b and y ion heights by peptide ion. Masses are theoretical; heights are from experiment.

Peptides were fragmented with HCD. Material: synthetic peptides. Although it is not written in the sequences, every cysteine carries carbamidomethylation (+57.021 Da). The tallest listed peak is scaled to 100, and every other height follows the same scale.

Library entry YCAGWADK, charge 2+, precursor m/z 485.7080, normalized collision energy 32
147.113 13 y1
262.140 27 y2
324.101 21 b2
333.177 31 y3
404.176 7 y7^2
519.256 13 y4
576.278 38 y5
647.315 100 y6
807.345 63 y7

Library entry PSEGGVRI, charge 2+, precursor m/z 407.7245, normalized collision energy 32
132.102 2 y1
185.092 12 b2
288.203 2 y2
314.135 1 b3
444.293 3 y4
501.314 34 y5
630.357 33 y6
717.389 100 y7

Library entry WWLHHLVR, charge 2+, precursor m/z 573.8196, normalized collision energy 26
175.119 21 y1
274.187 9 y2
331.198 16 y5^2
373.166 53 b2
387.271 18 y3
387.740 32 y6^2
437.230 2 b6^2
480.780 48 y7^2
486.250 11 b3
524.330 52 y4
623.309 11 b4
661.389 71 y5
760.368 7 b5
774.473 100 y6
873.452 3 b6
960.553 14 y7
972.520 11 b7

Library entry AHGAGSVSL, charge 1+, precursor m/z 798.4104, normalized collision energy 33
209.103 100 b2
219.134 8 y2
266.125 71 b3
318.202 3 y3
337.162 41 b4
394.183 31 b5
481.215 42 b6
580.284 27 b7
590.314 8 y7
667.316 14 b8
727.373 21 y8

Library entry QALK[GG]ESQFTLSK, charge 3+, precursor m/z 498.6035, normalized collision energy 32
147.113 23 y1
200.103 10 b2
224.642 2 y4^2
234.145 80 y2
298.176 5 y5^2
313.187 10 b3
347.229 43 y3
362.205 3 y6^2
386.203 4 b6^2
448.277 68 y4
450.233 2 b7^2
591.312 12 y9^2
595.345 100 y5
647.854 5 y10^2
684.367 2 b5
723.404 17 y6
771.400 3 b6
810.436 24 y7
939.478 14 y8
1181.616 2 y9

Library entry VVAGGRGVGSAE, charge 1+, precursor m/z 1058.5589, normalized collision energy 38
148.060 15 y1
199.144 90 b2
219.098 27 y2
270.181 30 b3
306.130 7 y3
327.203 16 b4
363.151 16 y4
384.224 14 b5
462.219 9 y5
519.241 18 y6
540.325 100 b6
597.347 24 b7
675.342 11 y7
696.415 4 b8
732.363 11 y8
753.437 9 b9
789.385 18 y9
840.469 16 b10
860.422 16 y10
911.506 25 b11
959.490 5 y11

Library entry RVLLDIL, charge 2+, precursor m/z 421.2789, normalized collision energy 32
132.102 17 y1
245.186 2 y2
369.261 6 b3
482.345 5 b4
597.372 100 b5
710.456 11 b6

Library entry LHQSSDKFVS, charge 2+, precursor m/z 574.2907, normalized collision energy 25
106.050 2 y1
205.118 14 y2
251.150 82 b2
352.187 3 y3
379.209 21 b3
398.701 5 b7^2
449.219 1 y8^2
466.241 4 b4
472.235 44 b8^2
480.282 3 y4
517.749 50 y9^2
521.769 100 b9^2
553.273 2 b5
595.309 2 y5
668.300 5 b6
682.341 3 y6
769.373 14 y7
796.395 10 b7
897.431 26 y8
943.463 10 b8
1042.532 1 b9

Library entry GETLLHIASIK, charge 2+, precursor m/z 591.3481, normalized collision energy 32
147.113 45 y1
187.071 47 b2
260.197 11 y2
288.119 71 b3
326.177 1 b6^2
334.708 18 y6^2
347.229 20 y3
391.250 21 y7^2
401.203 22 b4
418.266 37 y4
447.792 19 y8^2
461.753 1 b9^2
498.316 58 y9^2
514.287 7 b5
531.350 37 y5
562.837 6 y10^2
651.346 19 b6
668.409 100 y6
764.430 16 b7
781.493 72 y7
835.467 12 b8
894.577 22 y8
922.499 14 b9
995.625 22 y9
1035.583 3 b10